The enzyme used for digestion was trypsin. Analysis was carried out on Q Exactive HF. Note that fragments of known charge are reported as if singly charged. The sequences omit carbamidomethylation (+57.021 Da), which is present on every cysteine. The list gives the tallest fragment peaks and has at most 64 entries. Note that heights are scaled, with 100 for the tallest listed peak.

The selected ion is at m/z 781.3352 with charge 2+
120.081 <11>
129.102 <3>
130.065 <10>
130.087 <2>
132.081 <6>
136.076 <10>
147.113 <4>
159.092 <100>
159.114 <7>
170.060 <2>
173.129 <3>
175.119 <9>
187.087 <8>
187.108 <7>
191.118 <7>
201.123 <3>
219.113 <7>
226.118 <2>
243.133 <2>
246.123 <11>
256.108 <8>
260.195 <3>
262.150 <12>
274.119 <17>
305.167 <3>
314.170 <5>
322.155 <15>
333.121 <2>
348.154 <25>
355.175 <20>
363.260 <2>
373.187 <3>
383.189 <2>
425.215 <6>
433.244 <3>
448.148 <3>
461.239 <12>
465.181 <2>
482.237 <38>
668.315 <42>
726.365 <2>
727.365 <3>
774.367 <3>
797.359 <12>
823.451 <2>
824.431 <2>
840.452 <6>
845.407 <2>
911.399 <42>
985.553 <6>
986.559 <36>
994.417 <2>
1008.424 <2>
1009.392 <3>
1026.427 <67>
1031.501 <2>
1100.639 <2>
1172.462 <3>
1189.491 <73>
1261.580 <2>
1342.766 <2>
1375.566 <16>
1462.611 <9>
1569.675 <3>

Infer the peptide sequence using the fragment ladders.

The precursor's neutral mass is 1560.656 Da, given m/z 781.3352 and charge 2+.

Start at 19.018 (water plus a proton) and follow the y series from the C-terminus:
y1 175.119: +156.101 = R
y2 262.150: +87.031 = S
y3 425.215: +163.065 = Y
y4 482.237: +57.022 = G
y5 668.315: +186.078 = W
y6 797.359: +129.044 = E
y7 911.399: +114.040 = N
y8 1026.427: +115.028 = D
y9 1189.491: +163.064 = Y
y10 1375.566: +186.075 = W
y11 1462.611: +87.045 = S
The last y ion falls 99.05 short of MH+, which corresponds to V

b ions in order from the N-terminus, measured from a proton (1.007):
b2 187.108: +186.101 = a gap that fits S + V (order open)
b3 373.187: +186.079 = W

The matched peptide is VSWYDNEWGYSR, calculated mass 1560.663 Da.

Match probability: 0.99
Annotated peaks:
159.092: imm W
1189.491: y9
1026.427: y8
911.399: y7
668.315: y5
482.237: y4
355.175: b3-H2O
274.119: int. SW
1375.566: y10
797.359: y6
262.150: y2
246.123: int. SW-CO
136.076: imm Y
175.119: y1
1462.611: y11
256.108: int. SW-H2O
159.114: a2
187.108: b2
425.215: y3
373.187: b3
1172.462: y9-NH3
1009.392: y8-NH3
465.181: int. WYD
1008.424: y8-H2O